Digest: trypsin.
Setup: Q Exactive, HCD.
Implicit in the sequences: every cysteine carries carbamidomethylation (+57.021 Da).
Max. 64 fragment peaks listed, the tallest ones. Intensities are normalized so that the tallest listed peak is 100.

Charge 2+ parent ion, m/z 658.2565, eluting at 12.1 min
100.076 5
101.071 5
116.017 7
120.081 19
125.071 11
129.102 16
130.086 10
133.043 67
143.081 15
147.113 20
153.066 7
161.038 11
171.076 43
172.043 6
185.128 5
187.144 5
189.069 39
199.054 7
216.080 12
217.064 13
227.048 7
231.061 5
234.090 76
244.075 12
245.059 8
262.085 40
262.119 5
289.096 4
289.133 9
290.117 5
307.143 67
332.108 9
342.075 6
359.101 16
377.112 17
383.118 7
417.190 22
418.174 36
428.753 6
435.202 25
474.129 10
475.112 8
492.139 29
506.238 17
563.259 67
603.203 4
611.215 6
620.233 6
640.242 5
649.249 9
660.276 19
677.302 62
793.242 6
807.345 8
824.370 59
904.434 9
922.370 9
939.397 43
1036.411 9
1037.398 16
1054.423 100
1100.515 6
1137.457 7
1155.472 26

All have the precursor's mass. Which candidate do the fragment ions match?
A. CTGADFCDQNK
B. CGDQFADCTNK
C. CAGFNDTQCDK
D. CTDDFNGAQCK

(D)
Series b and y, matched ions: 4 for A, 2 for B, 3 for C and 13 for D.

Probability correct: 99%
Identified fragments: imm Q (101.071), imm F (120.081), y1-H2O (129.102), y1-NH3 (130.086), a1 (133.043), y1 (147.113), int DD (231.061), a2 (234.090), b2-H2O (244.075), b2 (262.085), int FN (262.119), int QC (289.096), y2-H2O (289.133), y2-NH3 (290.117), y2 (307.143), int TDD (332.108), b3-H2O (359.101), b3 (377.112), y3-H2O (417.190), y3-NH3 (418.174), y3 (435.202), b4-H2O (474.129), b4 (492.139), y4 (506.238), y5 (563.259), prec-H2O(2+) (649.249), y6-NH3 (660.276), y6 (677.302), b7-NH3 (793.242), y7-NH3 (807.345), y7 (824.370), y8-NH3 (922.370), y8 (939.397), y9-H2O (1036.411), y9-NH3 (1037.398), y9 (1054.423), y10-H2O (1137.457), y10 (1155.472)